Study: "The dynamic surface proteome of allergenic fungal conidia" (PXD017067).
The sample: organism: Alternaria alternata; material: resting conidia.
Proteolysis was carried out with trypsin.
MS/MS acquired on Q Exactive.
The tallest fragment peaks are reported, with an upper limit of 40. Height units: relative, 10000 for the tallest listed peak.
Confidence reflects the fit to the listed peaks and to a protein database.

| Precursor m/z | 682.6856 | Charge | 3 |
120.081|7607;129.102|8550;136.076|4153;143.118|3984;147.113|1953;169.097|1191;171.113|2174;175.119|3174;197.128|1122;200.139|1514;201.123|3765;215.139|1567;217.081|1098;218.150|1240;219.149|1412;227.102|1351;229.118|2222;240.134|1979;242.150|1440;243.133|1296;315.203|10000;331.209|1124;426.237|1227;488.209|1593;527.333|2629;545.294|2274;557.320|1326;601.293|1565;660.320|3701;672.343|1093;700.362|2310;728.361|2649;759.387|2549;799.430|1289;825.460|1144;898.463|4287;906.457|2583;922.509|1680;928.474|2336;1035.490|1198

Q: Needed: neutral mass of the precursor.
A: 2045.035 Da [(m/z − 1.00728) × 3].

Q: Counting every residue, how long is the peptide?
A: 19 residues long.

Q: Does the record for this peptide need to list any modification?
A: No modifications to list.

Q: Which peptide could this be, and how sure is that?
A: AVAKENGLDIEFVDTEPAK (confidence 0.99)

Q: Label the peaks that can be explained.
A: 120.081 is immonium F; 129.102 is y1-18; 143.118 is a2; 147.113 is y1; 169.097 is internal-PA; 171.113 is b2; 200.139 is y2-18; 201.123 is y2-17; 215.139 is internal-IE-28; 217.081 is internal-DT; 218.150 is y2; 227.102 is internal-EP; 229.118 is internal-LD; 242.150 is b3; 243.133 is internal-IE; 315.203 is y3; 426.237 is y4-18; 545.294 is y5; 660.320 is y6; 759.387 is y7; 898.463 is b9; 906.457 is y8

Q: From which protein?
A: EF1G-domain-containing protein (CC77DRAFT_1063175, A0A177DGY9, Alternaria alternata), residues 20 to 38; it is shared, with other genes numbering 1.

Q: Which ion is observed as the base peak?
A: The peak at m/z 315.203 is assigned to y3, which represents the last 3 residues (PAK), charge 1+.